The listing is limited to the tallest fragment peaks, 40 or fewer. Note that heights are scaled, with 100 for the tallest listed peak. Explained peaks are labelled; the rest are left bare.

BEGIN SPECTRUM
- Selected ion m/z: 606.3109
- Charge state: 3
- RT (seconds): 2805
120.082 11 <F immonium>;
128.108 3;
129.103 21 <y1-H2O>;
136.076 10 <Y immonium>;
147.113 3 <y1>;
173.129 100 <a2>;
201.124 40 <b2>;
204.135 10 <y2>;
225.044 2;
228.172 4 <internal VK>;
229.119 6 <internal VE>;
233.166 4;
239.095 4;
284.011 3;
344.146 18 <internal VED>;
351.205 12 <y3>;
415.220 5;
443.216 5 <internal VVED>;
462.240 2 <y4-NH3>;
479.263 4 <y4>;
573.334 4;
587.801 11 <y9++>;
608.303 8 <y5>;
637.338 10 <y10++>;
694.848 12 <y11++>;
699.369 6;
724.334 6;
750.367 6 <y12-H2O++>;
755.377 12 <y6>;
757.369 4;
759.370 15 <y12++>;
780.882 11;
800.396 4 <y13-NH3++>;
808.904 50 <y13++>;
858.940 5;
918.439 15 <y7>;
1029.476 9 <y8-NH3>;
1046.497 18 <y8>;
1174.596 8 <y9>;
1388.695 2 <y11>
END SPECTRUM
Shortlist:
#1 TVVEDVKQYFEQFGK	0.99
Mass error: +3.6 ppm; Share of listed intensity explained: 88%; Bonds covered: 13 of 14; Neutral mass: 1815.911 Da; Stretches of unproven order: T1-V2

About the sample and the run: The origin of the sample is Homo sapiens. The fragments were produced by HCD.